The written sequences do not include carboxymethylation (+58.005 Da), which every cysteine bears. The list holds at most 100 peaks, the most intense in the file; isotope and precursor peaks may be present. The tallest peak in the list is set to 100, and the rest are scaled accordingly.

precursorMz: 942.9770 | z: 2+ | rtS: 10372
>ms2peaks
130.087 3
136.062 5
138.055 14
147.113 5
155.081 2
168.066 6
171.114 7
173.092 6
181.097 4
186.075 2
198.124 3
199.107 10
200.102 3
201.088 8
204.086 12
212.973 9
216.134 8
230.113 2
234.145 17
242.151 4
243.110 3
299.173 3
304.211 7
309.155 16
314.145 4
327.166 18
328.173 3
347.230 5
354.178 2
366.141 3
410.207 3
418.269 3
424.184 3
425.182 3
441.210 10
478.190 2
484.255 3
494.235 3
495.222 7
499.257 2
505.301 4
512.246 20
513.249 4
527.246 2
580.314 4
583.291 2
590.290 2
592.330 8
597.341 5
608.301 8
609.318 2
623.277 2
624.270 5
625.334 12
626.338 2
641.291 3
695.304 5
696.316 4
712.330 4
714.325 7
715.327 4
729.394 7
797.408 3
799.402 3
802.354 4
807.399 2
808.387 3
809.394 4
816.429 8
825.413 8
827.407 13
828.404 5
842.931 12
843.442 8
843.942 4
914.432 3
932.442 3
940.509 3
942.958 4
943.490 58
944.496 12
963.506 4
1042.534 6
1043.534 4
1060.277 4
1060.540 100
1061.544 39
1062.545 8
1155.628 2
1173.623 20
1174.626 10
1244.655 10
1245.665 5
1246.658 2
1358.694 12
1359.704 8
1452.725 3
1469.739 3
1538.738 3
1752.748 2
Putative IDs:
#1 AEPTQNALPFSHSSAISK - confident, 99%
PTMs: none
Elemental formula: C82H129N23O28
Calculated monoisotopic mass: 1883.9377 Da
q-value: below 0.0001
Source protein: Homer protein homolog 1 (HOMER1, A0A8I3X964)
Position in protein: 191-208
Protein's organism: Callithrix jacchus
Neutral mass: 1883.939 Da
Annotation:
130.087 y1-NH3
147.113 y1
171.114 int PT-CO
173.092 a2
181.097 int PT-H2O
199.107 int PT
201.088 b2
216.134 y2-H2O
230.113 int TQ
234.145 y2
243.110 int QN
299.173 int NAL
309.155 int PTQ-H2O
314.145 int QNA
327.166 int PTQ
347.230 y3
418.269 y4
441.210 int PTQN
505.301 y5
512.246 int PTQNA
513.249 int PTQNA M+1
527.246 b5
592.330 y6
623.277 b6-H2O
624.270 b6-NH3
625.334 int PTQNAL
626.338 int PTQNAL M+1
641.291 b6
695.304 b7-NH3
712.330 b7
729.394 y7
799.402 y8-NH3
807.399 b8-H2O
808.387 b8-NH3
816.429 y8
825.413 b8
842.931 y16²⁺
963.506 y9
1042.534 y10-H2O
1043.534 y10-H2O M+1
1060.540 y10
1061.544 y10 M+1
1062.545 y10 M+2
1155.628 y11-H2O
1173.623 y11
1174.626 y11 M+1
1244.655 y12
1245.665 y12 M+1
1246.658 y12 M+2
1358.694 y13
1359.704 y13 M+1
1469.739 y14-NH3
1538.738 b15

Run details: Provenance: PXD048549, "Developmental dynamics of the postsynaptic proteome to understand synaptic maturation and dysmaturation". The study's record names Callithrix jacchus and Mus musculus. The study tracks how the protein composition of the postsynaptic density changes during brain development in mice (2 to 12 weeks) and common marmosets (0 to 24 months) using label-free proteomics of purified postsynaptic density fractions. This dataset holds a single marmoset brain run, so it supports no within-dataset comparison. Protease used: trypsin. Fragmentation: HCD; instrument: Q Exactive HF-X.